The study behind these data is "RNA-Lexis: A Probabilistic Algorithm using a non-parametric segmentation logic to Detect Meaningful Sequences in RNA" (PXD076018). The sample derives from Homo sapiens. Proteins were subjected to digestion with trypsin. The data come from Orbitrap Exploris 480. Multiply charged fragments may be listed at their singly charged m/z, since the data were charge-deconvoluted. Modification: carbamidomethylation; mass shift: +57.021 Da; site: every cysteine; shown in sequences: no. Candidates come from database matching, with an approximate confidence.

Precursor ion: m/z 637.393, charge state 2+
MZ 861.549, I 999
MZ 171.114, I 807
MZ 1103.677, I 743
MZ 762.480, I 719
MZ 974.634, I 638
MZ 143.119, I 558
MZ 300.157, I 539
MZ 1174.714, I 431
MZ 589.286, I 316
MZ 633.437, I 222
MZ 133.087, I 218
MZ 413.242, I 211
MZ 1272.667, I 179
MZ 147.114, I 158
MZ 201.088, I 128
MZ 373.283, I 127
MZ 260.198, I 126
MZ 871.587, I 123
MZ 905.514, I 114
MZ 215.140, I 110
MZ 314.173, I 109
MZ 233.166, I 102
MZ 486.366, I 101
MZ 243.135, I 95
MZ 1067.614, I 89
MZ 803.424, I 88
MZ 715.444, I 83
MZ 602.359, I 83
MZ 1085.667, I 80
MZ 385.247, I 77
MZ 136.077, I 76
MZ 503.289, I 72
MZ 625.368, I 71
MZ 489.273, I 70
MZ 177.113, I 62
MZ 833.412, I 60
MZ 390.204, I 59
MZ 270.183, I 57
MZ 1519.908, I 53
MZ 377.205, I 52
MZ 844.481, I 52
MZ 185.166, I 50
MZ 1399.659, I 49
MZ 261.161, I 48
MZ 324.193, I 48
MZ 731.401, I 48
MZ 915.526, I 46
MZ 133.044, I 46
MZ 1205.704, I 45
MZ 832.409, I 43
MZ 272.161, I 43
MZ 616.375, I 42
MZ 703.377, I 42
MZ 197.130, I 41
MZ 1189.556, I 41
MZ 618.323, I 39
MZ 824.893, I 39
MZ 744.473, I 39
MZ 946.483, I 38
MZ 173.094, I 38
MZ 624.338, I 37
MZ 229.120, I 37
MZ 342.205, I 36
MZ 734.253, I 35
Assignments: 147.114: y_1, 260.198: y_2, 373.283: y_3, 486.366: y_4, 633.437: y_5, 762.480: y_6, 861.549: y_7, 974.634: y_8, 1103.677: y_9, 1174.714: y_10, 171.114: b_2, 300.157: b_3, 413.242: b_4, 744.473: y_6-18, 1085.667: y_9-18, 143.119: a_2, 272.161: a_3, 385.247: a_4, 173.094: internal AE-28, 201.088: internal AE, 215.140: internal EL-28, 229.120: internal VE, 233.166: internal FL-28, 243.135: internal EL, 261.161: internal FL, 314.173: internal AEL, 324.193: internal ELV-18, 342.205: internal ELV, 390.204: internal EFL, 489.273: internal LVEF, 503.289: internal EFLL
Ranking:
1) VAELVEFLLLK | 99%
Modifications: none; Formula: C62H104N12O16; Explained intensity: 75%; Backbone bonds with an ion: 10 of 10; Protein match: Melanoma-associated antigen C2 (MAGEC2, Q9UBF1); Protein positions: 145-155; Protein's organism: Homo sapiens; Observed mass: 1272.771 Da